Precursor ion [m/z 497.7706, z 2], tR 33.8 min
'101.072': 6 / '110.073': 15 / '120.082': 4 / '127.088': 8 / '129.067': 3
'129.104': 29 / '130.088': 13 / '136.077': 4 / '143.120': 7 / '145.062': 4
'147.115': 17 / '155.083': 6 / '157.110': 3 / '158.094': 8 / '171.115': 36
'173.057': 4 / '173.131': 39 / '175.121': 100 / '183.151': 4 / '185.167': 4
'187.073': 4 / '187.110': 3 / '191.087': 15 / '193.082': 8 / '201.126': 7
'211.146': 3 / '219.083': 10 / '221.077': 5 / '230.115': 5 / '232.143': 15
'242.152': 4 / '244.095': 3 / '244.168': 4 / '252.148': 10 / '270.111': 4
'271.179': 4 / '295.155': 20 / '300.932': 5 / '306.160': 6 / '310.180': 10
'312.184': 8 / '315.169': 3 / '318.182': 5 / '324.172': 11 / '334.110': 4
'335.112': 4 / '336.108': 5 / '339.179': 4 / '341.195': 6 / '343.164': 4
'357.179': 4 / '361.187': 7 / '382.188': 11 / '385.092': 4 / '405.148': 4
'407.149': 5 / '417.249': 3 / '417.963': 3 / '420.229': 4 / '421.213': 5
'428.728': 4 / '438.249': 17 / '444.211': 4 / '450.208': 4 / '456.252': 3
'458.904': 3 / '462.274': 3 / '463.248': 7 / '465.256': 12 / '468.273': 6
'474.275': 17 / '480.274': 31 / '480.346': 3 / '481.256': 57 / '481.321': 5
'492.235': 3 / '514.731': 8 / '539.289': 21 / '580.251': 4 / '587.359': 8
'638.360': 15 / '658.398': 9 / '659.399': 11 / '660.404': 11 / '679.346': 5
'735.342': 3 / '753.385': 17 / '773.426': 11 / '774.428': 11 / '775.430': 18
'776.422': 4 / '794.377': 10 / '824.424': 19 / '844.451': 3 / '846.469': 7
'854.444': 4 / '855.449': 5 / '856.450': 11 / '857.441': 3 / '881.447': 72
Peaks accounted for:
- 101.07: immonium Q
- 129.10: y1-H2O
- 130.09: y1-NH3
- 136.08: immonium Y
- 143.12: a2
- 147.12: y1
- 171.12: b2
- 242.15: b3
- 244.10: GAD internal
- 310.18: y2
- 343.16: GADV internal
- 357.18: b4
- 420.23: y3-H2O
- 421.21: y3-NH3
- 444.21: DVTQ internal
- 456.25: b5
- 539.29: y4
- 638.36: y5
- 753.39: y6
- 824.42: y7
- 881.45: y8
Top candidate: IGADVTQYK (prob. 0.99)
Modified residues: none
Chemical formula: C44H71N11O15
Mass error: +13.6 ppm
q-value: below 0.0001
Protein: 2,3-butanediol dehydrogenase (KII88_05910, A0AB35G017)
Species: Leuconostoc gelidum
Observed mass: 993.527 Da
Residues whose order the peaks leave open: T6-Q7
Probable second peptide in the scan: M[Oxidation]ADAIIEGR [z=2] - y1 175.12, b2 219.08, y2 232.14, b3 334.11, y3 361.19, b4 405.15, y4 474.28, y5 587.36, y6 658.40, y7 773.43

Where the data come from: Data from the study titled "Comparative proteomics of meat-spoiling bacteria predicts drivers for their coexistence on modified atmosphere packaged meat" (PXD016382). Conditions of this sample: material: bacterial cells; medium: meat simulation medium; time: exponential growth phase. Digestion: trypsin. For these measurements the instrument was Q Exactive HF-X and fragmentation was done by HCD.